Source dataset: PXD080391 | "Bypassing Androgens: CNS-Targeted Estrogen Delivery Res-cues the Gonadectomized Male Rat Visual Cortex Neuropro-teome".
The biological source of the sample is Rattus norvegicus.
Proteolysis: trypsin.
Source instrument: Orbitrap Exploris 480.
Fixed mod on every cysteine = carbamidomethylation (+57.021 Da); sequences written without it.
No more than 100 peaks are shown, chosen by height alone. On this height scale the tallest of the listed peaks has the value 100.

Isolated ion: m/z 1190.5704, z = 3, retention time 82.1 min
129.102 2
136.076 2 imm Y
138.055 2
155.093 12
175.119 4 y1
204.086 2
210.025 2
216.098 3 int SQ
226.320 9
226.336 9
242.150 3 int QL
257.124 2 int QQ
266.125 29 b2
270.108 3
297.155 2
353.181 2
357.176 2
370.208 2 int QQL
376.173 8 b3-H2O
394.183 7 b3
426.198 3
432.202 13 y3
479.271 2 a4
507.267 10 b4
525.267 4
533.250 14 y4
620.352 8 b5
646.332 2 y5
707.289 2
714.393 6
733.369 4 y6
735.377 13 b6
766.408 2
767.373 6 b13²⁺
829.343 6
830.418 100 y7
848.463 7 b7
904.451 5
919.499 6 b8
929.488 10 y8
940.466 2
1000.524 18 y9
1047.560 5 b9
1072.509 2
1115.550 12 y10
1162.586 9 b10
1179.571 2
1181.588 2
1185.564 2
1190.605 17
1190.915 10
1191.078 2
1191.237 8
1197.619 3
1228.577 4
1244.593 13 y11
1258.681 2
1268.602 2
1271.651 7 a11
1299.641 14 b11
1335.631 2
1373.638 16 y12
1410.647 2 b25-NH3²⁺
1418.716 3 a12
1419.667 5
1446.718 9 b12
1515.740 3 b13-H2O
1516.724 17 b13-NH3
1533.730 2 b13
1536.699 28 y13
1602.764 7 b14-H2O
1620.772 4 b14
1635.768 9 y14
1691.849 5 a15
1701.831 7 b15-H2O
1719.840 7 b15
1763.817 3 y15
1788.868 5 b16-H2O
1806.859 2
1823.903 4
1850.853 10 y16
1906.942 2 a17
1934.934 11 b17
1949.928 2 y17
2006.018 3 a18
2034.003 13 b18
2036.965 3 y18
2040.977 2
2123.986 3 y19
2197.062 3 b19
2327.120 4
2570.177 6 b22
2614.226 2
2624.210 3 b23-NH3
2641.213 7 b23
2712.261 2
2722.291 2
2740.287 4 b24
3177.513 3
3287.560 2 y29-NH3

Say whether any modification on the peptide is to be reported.
No modifications to list.

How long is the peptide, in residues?
31 residues long.

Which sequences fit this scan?
1) HQQLLDLAQDHFSSVSQVYEEDAVPSITPCR (confidence 0.99)

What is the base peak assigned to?
At m/z 830.418: y7, corresponding to the last 7 residues (PSITPCR), charge 1+.

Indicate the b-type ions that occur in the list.
b2, b3, b4, b5, b6, b7, b8, b9, b10, b11, b12, b13, b14, b15, b17, b18, b19, b22, b23 and b24.

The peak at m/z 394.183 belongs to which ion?
m/z 394.183 = b3; the first 3 residues (HQQ), charge 1+.